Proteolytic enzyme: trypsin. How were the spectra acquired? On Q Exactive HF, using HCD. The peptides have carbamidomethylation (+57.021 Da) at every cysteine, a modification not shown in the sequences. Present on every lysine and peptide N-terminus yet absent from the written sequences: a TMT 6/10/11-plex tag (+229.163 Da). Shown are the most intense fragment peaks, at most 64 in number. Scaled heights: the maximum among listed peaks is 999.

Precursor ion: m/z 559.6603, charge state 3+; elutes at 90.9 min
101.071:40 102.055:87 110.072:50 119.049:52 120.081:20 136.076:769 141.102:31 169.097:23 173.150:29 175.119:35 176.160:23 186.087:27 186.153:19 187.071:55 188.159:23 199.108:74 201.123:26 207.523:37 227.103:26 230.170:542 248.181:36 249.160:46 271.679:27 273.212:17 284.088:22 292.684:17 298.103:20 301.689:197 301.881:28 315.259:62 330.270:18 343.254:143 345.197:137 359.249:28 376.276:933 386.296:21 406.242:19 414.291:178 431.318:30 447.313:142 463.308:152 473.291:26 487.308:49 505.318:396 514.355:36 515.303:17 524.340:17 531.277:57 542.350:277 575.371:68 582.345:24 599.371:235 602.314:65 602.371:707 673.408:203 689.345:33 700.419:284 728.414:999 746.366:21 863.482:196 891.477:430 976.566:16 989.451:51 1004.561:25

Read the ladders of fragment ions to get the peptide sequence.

For precursor m/z 559.6603 and charge 3+: neutral mass 1675.959 Da.

y ions: C-terminus first, starting mass water plus a proton (19.018):
y1 376.276: +357.258 = K(+229.16)
y2 505.318: +129.042 = E
y3 602.371: +97.053 = P
y4 673.408: +71.037 = A
From the last y ion up to MH+: 1003.56 = a gap, not read here

b ladder from the N-terminus, baseline proton = 1.007:
b1 343.254: +342.247 = L/I with the terminal +229.16
b2 414.291: +71.037 = A
b3 542.350: +128.059 = Q
b4 599.371: +57.021 = G
b5 728.414: +129.043 = E
b6 891.477: +163.063 = Y
b7 1004.561: +113.084 = L/I

LAQGEYIAPEK matches; calculated mass 1675.955 Da. Note that the steps do not separate L from I.

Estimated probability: 0.99
Annotated peaks: imm. Q 101.071 | imm. E 102.055 | imm. Y 136.076 | int. AP-CO 141.102 | int. AP 169.097 | int. QG 186.087 | int. GE 187.071 | int. PE-CO 199.108 | int. PE 227.103 | intact tag 230.170 | y3-H2O 2+ 292.684 | y3 2+ 301.689 | a1 315.259 | b1 343.254 | y1-NH3 359.249 | y1 376.276 | a2 386.296 | b2 414.291 | y2-H2O 487.308 | y2 505.318 | a3 514.355 | b3-H2O 524.340 | b3 542.350 | b4-NH3 582.345 | b4 599.371 | y3 602.371 | y4 673.408 | a5 700.419 | b5 728.414 | a6 863.482 | b6 891.477 | a7 976.566 | b7 1004.561